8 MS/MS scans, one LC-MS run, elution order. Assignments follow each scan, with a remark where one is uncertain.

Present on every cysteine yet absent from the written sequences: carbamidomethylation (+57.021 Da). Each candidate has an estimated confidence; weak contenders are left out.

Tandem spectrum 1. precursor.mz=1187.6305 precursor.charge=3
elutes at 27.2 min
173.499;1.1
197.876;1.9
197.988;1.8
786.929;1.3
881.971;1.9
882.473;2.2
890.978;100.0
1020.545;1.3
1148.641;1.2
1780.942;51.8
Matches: {"HTRPQVSSVRLM[Oxidation]ERSIHSARYIFVENLYR": "35%", "none of these": "65%"}
Fragment matches:
173.499;1.1 "?"
197.876;1.9 "?"
197.988;1.8 "?"
786.929;1.3 "?"
881.971;1.9 "b15-H2O(2+)"
882.473;2.2 "y14-NH3(2+)"
890.978;100.0 "b15(2+)"
1020.545;1.3 "?"
1148.641;1.2 "b10"
1780.942;51.8 "b15"

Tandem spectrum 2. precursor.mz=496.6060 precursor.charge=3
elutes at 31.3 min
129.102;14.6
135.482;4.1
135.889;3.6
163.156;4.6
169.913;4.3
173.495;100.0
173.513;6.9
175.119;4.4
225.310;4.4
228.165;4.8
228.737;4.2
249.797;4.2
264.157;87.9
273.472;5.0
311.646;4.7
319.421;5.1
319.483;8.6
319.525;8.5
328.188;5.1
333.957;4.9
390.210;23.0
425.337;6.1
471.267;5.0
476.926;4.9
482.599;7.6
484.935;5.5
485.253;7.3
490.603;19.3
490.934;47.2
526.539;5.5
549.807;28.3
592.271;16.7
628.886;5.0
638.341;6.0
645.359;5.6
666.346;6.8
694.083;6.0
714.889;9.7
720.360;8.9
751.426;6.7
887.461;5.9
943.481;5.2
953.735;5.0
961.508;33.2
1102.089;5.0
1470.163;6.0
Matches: {"RRVDQLKSDQSR": "98%"}
Fragment matches:
129.102;14.6 "?"
135.482;4.1 "?"
135.889;3.6 "?"
163.156;4.6 "?"
169.913;4.3 "?"
173.495;100.0 "?"
173.513;6.9 "?"
175.119;4.4 "y1"
225.310;4.4 "?"
228.165;4.8 "?"
228.737;4.2 "?"
249.797;4.2 "?"
264.157;87.9 "b4(2+)"
273.472;5.0 "?"
311.646;4.7 "?"
319.421;5.1 "?"
319.483;8.6 "?"
319.525;8.5 "?"
328.188;5.1 "b5(2+)"
333.957;4.9 "?"
390.210;23.0 "y3"
425.337;6.1 "?"
471.267;5.0 "?"
476.926;4.9 "?"
482.599;7.6 "?"
484.935;5.5 "?"
485.253;7.3 "?"
490.603;19.3 "prec-H2O(3+)"
490.934;47.2 "prec-NH3(3+)"
526.539;5.5 "?"
549.807;28.3 "b9(2+)"
592.271;16.7 "y5"
628.886;5.0 "?"
638.341;6.0 "b5-NH3"
645.359;5.6 "?"
666.346;6.8 "?"
694.083;6.0 "?"
714.889;9.7 "?"
720.360;8.9 "y6"
751.426;6.7 "b6-NH3"
887.461;5.9 "?"
943.481;5.2 "?"
953.735;5.0 "?"
961.508;33.2 "y8"
1102.089;5.0 "?"
1470.163;6.0 "?"

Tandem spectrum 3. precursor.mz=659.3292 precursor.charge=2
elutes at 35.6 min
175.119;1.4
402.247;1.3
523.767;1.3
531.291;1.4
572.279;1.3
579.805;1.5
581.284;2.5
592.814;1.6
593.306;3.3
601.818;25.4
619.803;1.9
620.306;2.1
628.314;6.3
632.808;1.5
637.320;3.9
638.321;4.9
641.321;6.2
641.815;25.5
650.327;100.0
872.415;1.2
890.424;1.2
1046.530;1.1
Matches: {"DRRTEEENLR": "95%"}
Fragment matches:
175.119;1.4 "y1"
402.247;1.3 "y3"
523.767;1.3 "y8(2+)"
531.291;1.4 "y4"
572.279;1.3 "b9(2+)"
579.805;1.5 "?"
581.284;2.5 "?"
592.814;1.6 "y9-H2O(2+)"
593.306;3.3 "y9-NH3(2+)"
601.818;25.4 "y9(2+)"
619.803;1.9 "?"
620.306;2.1 "?"
628.314;6.3 "?"
632.808;1.5 "?"
637.320;3.9 "?"
638.321;4.9 "?"
641.321;6.2 "?"
641.815;25.5 "?"
650.327;100.0 "prec-H2O(2+)"
872.415;1.2 "y7-H2O"
890.424;1.2 "y7"
1046.530;1.1 "y8"

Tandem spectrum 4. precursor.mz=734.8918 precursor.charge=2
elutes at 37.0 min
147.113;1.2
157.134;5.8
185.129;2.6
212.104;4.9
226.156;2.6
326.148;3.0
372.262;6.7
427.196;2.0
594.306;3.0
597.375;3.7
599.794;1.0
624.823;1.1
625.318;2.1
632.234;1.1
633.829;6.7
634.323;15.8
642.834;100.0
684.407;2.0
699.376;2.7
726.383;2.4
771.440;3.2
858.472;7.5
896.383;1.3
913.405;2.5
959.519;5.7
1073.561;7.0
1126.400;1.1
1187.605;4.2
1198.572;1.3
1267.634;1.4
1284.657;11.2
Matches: {"ALPNNTSSSPQPKK": "99%"}
Fragment matches:
147.113;1.2 "y1"
157.134;5.8 "a2"
185.129;2.6 "b2"
212.104;4.9 "int(PN)"
226.156;2.6 "int(PK)"
326.148;3.0 "int(PNN)"
372.262;6.7 "y3"
427.196;2.0 "int(PNNT)"
594.306;3.0 "y11(2+)"
597.375;3.7 "y5"
599.794;1.0 "?"
624.823;1.1 "?"
625.318;2.1 "?"
632.234;1.1 "?"
633.829;6.7 "y12-H2O(2+)"
634.323;15.8 "y12-NH3(2+)"
642.834;100.0 "y12(2+)"
684.407;2.0 "y6"
699.376;2.7 "y13(2+)"
726.383;2.4 "prec-NH3(2+)"
771.440;3.2 "y7"
858.472;7.5 "y8"
896.383;1.3 "?"
913.405;2.5 "?"
959.519;5.7 "y9"
1073.561;7.0 "y10"
1126.400;1.1 "?"
1187.605;4.2 "y11"
1198.572;1.3 "?"
1267.634;1.4 "y12-NH3"
1284.657;11.2 "y12"

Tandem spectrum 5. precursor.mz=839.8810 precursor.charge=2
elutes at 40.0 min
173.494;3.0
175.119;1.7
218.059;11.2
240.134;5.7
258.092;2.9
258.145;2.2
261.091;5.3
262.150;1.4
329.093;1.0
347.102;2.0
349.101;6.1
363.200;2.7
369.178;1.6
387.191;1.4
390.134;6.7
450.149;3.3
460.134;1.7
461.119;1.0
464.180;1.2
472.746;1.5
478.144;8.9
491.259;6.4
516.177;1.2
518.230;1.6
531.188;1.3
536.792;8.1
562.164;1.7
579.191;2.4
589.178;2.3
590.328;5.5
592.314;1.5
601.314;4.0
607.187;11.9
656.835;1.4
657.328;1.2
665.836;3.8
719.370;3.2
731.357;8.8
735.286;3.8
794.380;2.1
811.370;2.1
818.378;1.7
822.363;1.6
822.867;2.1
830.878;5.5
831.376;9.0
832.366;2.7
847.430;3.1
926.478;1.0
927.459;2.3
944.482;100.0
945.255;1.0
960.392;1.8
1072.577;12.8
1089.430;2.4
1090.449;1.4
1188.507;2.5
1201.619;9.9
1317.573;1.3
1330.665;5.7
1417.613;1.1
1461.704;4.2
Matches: {"GCMEEKPQEVQTSR": "99%"}
Fragment matches:
173.494;3.0 "?"
175.119;1.7 "y1"
218.059;11.2 "b2"
240.134;5.7 "int(EK-H2O)"
258.092;2.9 "?"
258.145;2.2 "int(EK)"
261.091;5.3 "int(ME)"
262.150;1.4 "y2"
329.093;1.0 "?"
347.102;2.0 "?"
349.101;6.1 "b3"
363.200;2.7 "y3"
369.178;1.6 "int(EEK-H2O)"
387.191;1.4 "int(EEK)"
390.134;6.7 "int(MEE)"
450.149;3.3 "a4"
460.134;1.7 "b4-H2O"
461.119;1.0 "?"
464.180;1.2 "?"
472.746;1.5 "y8(2+)"
478.144;8.9 "b4"
491.259;6.4 "y4"
516.177;1.2 "?"
518.230;1.6 "int(MEEK)"
531.188;1.3 "?"
536.792;8.1 "y9(2+)"
562.164;1.7 "?"
579.191;2.4 "a5"
589.178;2.3 "b5-H2O"
590.328;5.5 "y5"
592.314;1.5 "y10-H2O(2+)"
601.314;4.0 "y10(2+)"
607.187;11.9 "b5"
656.835;1.4 "y11-H2O(2+)"
657.328;1.2 "y11-NH3(2+)"
665.836;3.8 "y11(2+)"
719.370;3.2 "y6"
731.357;8.8 "y12(2+)"
735.286;3.8 "b6"
794.380;2.1 "?"
811.370;2.1 "y13(2+)"
818.378;1.7 "?"
822.363;1.6 "?"
822.867;2.1 "?"
830.878;5.5 "prec-H2O(2+)"
831.376;9.0 "prec-NH3(2+)"
832.366;2.7 "?"
847.430;3.1 "y7"
926.478;1.0 "y8-H2O"
927.459;2.3 "y8-NH3"
944.482;100.0 "y8"
945.255;1.0 "?"
960.392;1.8 "b8"
1072.577;12.8 "y9"
1089.430;2.4 "b9"
1090.449;1.4 "?"
1188.507;2.5 "b10"
1201.619;9.9 "y10"
1317.573;1.3 "?"
1330.665;5.7 "y11"
1417.613;1.1 "b12"
1461.704;4.2 "y12"

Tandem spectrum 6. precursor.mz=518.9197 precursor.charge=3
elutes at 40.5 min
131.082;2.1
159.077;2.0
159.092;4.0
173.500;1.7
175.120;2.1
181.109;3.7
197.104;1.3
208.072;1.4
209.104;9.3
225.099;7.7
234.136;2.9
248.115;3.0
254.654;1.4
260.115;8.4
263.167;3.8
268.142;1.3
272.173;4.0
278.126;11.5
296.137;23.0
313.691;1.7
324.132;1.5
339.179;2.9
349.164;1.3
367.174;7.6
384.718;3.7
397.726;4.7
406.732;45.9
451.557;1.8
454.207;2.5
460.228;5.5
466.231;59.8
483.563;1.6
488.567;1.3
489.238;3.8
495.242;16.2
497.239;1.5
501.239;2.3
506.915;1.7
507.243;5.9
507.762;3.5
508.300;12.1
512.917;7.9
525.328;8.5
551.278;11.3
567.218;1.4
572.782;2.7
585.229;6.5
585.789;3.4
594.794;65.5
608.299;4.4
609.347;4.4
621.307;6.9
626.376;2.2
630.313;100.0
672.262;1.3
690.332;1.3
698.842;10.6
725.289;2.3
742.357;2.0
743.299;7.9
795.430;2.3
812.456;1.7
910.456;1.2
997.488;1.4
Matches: {"ASHASSSDWTPRPR": "99%"}
Fragment matches:
131.082;2.1 "a2"
159.077;2.0 "b2"
159.092;4.0 "Imm-W"
173.500;1.7 "?"
175.120;2.1 "y1"
181.109;3.7 "int(HA-CO)"
197.104;1.3 "int(SH-CO)"
208.072;1.4 "?"
209.104;9.3 "int(HA)"
225.099;7.7 "int(SH)"
234.136;2.9 "?"
248.115;3.0 "?"
254.654;1.4 "y4-NH3(2+)"
260.115;8.4 "?"
263.167;3.8 "y4(2+)"
268.142;1.3 "a3"
272.173;4.0 "y2"
278.126;11.5 "b3-H2O"
296.137;23.0 "b3"
313.691;1.7 "y5(2+)"
324.132;1.5 "?"
339.179;2.9 "a4"
349.164;1.3 "b4-H2O"
367.174;7.6 "b4"
384.718;3.7 "?"
397.726;4.7 "y6-H2O(2+)"
406.732;45.9 "y6(2+)"
451.557;1.8 "?"
454.207;2.5 "b5"
460.228;5.5 "?"
466.231;59.8 "y12(3+)"
483.563;1.6 "?"
488.567;1.3 "?"
489.238;3.8 "?"
495.242;16.2 "y13(3+)"
497.239;1.5 "?"
501.239;2.3 "?"
506.915;1.7 "?"
507.243;5.9 "?"
507.762;3.5 "y8(2+)"
508.300;12.1 "y4-NH3"
512.917;7.9 "prec-H2O(3+)"
525.328;8.5 "y4"
551.278;11.3 "y9(2+)"
567.218;1.4 "?"
572.782;2.7 "?"
585.229;6.5 "?"
585.789;3.4 "y10-H2O(2+)"
594.794;65.5 "y10(2+)"
608.299;4.4 "?"
609.347;4.4 "y5-NH3"
621.307;6.9 "y11-H2O(2+)"
626.376;2.2 "y5"
630.313;100.0 "y11(2+)"
672.262;1.3 "?"
690.332;1.3 "y12-NH3(2+)"
698.842;10.6 "y12(2+)"
725.289;2.3 "b8-H2O"
742.357;2.0 "y13(2+)"
743.299;7.9 "b8"
795.430;2.3 "y6-NH3"
812.456;1.7 "y6"
910.456;1.2 "y7-NH3"
997.488;1.4 "y8-NH3"

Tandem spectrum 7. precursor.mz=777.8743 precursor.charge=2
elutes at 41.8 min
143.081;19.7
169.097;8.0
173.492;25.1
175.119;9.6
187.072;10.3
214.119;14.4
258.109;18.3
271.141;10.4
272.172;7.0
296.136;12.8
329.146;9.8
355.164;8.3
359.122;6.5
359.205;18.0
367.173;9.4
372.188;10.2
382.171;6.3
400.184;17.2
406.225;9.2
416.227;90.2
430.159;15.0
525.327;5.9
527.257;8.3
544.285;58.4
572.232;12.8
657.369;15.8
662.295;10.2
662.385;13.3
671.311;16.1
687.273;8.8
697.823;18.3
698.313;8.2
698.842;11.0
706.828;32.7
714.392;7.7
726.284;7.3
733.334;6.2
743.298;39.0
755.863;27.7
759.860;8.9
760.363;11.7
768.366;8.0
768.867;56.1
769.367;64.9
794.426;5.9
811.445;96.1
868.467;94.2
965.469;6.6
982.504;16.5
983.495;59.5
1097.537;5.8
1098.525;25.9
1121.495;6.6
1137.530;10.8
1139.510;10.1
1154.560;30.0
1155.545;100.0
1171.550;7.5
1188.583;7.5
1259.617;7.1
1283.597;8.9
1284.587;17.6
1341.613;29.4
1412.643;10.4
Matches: {"ASHASSSDWTPRPR": "99%"}
Fragment matches:
143.081;19.7 "?"
169.097;8.0 "?"
173.492;25.1 "?"
175.119;9.6 "y1"
187.072;10.3 "?"
214.119;14.4 "?"
258.109;18.3 "?"
271.141;10.4 "?"
272.172;7.0 "y2"
296.136;12.8 "b3"
329.146;9.8 "?"
355.164;8.3 "?"
359.122;6.5 "?"
359.205;18.0 "?"
367.173;9.4 "b4"
372.188;10.2 "?"
382.171;6.3 "?"
400.184;17.2 "?"
406.225;9.2 "?"
416.227;90.2 "?"
430.159;15.0 "?"
525.327;5.9 "y4"
527.257;8.3 "?"
544.285;58.4 "?"
572.232;12.8 "?"
657.369;15.8 "?"
662.295;10.2 "?"
662.385;13.3 "?"
671.311;16.1 "?"
687.273;8.8 "?"
697.823;18.3 "?"
698.313;8.2 "?"
698.842;11.0 "y12(2+)"
706.828;32.7 "?"
714.392;7.7 "?"
726.284;7.3 "?"
733.334;6.2 "?"
743.298;39.0 "b8"
755.863;27.7 "?"
759.860;8.9 "?"
760.363;11.7 "?"
768.366;8.0 "?"
768.867;56.1 "prec-H2O(2+)"
769.367;64.9 "prec-NH3(2+)"
794.426;5.9 "?"
811.445;96.1 "?"
868.467;94.2 "?"
965.469;6.6 "?"
982.504;16.5 "?"
983.495;59.5 "?"
1097.537;5.8 "?"
1098.525;25.9 "?"
1121.495;6.6 "?"
1137.530;10.8 "?"
1139.510;10.1 "?"
1154.560;30.0 "?"
1155.545;100.0 "?"
1171.550;7.5 "y10-NH3"
1188.583;7.5 "y10"
1259.617;7.1 "y11"
1283.597;8.9 "?"
1284.587;17.6 "?"
1341.613;29.4 "?"
1412.643;10.4 "?"

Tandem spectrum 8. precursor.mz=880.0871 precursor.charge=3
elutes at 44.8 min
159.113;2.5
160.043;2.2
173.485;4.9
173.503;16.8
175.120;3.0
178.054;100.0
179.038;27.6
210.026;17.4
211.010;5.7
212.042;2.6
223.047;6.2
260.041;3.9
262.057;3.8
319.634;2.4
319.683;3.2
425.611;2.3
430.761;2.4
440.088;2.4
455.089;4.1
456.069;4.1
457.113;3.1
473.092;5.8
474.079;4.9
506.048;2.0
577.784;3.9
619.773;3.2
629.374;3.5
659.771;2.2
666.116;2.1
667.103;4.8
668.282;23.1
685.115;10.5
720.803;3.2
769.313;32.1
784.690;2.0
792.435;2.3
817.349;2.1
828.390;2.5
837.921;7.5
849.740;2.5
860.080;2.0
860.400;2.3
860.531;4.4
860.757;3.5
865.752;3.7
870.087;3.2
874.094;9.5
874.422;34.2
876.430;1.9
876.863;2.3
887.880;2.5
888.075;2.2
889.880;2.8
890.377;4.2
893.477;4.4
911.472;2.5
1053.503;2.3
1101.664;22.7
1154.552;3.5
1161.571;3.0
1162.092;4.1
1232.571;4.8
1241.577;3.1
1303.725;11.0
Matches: {"RCPHHERCSDSDGLAPPQHLIR": "90%"}
Fragment matches:
159.113;2.5 "?"
160.043;2.2 "?"
173.485;4.9 "?"
173.503;16.8 "?"
175.120;3.0 "y1"
178.054;100.0 "?"
179.038;27.6 "?"
210.026;17.4 "?"
211.010;5.7 "?"
212.042;2.6 "?"
223.047;6.2 "?"
260.041;3.9 "?"
262.057;3.8 "?"
319.634;2.4 "?"
319.683;3.2 "?"
425.611;2.3 "?"
430.761;2.4 "y7(2+)"
440.088;2.4 "?"
455.089;4.1 "?"
456.069;4.1 "?"
457.113;3.1 "?"
473.092;5.8 "?"
474.079;4.9 "?"
506.048;2.0 "?"
577.784;3.9 "?"
619.773;3.2 "?"
629.374;3.5 "?"
659.771;2.2 "b10-NH3(2+)"
666.116;2.1 "?"
667.103;4.8 "?"
668.282;23.1 "b10(2+)"
685.115;10.5 "?"
720.803;3.2 "?"
769.313;32.1 "b12(2+)"
784.690;2.0 "?"
792.435;2.3 "?"
817.349;2.1 "b6"
828.390;2.5 "?"
837.921;7.5 "?"
849.740;2.5 "?"
860.080;2.0 "?"
860.400;2.3 "?"
860.531;4.4 "y7"
860.757;3.5 "?"
865.752;3.7 "?"
870.087;3.2 "?"
874.094;9.5 "prec-H2O(3+)"
874.422;34.2 "prec-NH3(3+)"
876.430;1.9 "?"
876.863;2.3 "?"
887.880;2.5 "?"
888.075;2.2 "?"
889.880;2.8 "b15(2+)"
890.377;4.2 "b15(2+)+i"
893.477;4.4 "?"
911.472;2.5 "y16(2+)"
1053.503;2.3 "?"
1101.664;22.7 "y10"
1154.552;3.5 "?"
1161.571;3.0 "y20(2+)"
1162.092;4.1 "?"
1232.571;4.8 "b21(2+)"
1241.577;3.1 "y21(2+)"
1303.725;11.0 "y12"

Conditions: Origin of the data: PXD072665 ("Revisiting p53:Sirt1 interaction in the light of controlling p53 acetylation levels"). The sample was prepared from Homo sapiens. Cleavage enzyme: trypsin. Dissociation method: HCD.